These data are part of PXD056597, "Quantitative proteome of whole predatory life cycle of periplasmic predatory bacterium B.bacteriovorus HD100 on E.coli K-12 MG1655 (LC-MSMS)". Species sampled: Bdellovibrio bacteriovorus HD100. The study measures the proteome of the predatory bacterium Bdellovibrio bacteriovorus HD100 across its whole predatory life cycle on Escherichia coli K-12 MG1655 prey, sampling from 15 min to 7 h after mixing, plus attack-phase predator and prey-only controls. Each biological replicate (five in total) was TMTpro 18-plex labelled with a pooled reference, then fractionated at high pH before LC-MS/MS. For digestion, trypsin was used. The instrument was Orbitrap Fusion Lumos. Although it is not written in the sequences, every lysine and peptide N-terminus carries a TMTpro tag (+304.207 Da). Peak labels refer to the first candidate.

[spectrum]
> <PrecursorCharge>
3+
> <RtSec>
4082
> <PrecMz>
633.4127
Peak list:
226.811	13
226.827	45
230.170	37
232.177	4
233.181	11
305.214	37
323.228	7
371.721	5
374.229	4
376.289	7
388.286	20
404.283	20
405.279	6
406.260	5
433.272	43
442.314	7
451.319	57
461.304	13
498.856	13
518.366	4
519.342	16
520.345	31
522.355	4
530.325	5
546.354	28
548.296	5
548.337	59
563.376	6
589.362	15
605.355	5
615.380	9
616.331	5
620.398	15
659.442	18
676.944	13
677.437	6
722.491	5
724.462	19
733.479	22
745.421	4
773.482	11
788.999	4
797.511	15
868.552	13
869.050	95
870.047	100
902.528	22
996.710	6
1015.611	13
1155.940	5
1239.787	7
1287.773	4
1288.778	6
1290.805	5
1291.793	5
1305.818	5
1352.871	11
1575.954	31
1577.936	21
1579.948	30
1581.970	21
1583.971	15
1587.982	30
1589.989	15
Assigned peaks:
451.319  y1 +K
442.314  y2(2+) +K
996.710  y3 +L
498.856  y3(2+)
563.376  y4(2+) +E
1239.787  y5 +N
620.398  y5(2+)
1352.871  y6 +L
676.944  y6(2+)
733.479  y7(2+) +I
433.272  b1 +Q
546.354  b2 +I
659.442  b3 +L
773.482  b4 +N
902.528  b5 +E
1015.611  b6 +L
724.462  b7(2+) +K
405.279  a1
518.366  a2
305.214  tag ion
Assignment: QILNELKK
Probability correct: 99%
Chemical formula: C68[13C]21H155N15[15N]6O22 | Calculated mass: 1897.2182 Da | Mass error: -1.0 ppm | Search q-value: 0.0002 | Taxon: Bdellovibrio bacteriovorus | Stretches of unproven order: none